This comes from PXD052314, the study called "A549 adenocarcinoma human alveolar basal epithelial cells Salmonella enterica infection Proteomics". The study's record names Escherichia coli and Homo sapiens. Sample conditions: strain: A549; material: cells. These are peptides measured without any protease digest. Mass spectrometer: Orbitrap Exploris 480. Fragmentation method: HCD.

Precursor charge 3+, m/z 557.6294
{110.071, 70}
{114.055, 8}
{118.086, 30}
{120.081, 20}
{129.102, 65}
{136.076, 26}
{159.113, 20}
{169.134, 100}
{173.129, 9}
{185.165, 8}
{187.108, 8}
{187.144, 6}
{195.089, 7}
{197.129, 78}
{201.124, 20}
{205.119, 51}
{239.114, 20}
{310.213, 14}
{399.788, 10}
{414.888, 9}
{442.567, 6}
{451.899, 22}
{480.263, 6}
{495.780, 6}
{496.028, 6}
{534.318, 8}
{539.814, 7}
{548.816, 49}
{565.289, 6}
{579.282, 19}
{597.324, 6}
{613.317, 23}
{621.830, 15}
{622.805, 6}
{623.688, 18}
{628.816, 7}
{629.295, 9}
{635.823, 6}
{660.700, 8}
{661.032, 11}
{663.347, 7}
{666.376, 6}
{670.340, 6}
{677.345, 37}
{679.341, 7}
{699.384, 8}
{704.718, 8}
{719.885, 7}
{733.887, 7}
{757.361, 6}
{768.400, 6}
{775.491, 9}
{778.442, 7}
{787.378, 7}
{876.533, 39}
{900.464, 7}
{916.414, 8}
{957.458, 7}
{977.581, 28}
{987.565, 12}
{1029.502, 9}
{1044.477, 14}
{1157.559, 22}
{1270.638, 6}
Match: PVISAEKAYHEQLSV - confident, 99%
PTMs: none; Calculated mass: 1669.8675 Da; Precursor mass error: -0.7 ppm; Bond coverage: 8 of 14; Order not fixed by the main ion series: P1-V2, S4-E6, K7-Y9, H10-E11
Peak identities: 118.086 (y1+), 205.119 (y2+), 197.129 (b2+), 310.213 (b3+), 597.324 (b6+), 480.263 (b9++), 613.317 (b11++), 677.345 (b12++), 733.887 (b13++), 187.108 (y2-H2O+), 628.816 (y11-H2O++), 778.442 (b8-H2O+), 768.400 (b14-H2O++), 169.134 (a2+), 173.129 (int(IS-CO)), 201.124 (int(IS)), 110.071 (Imm-H), 136.076 (Imm-Y)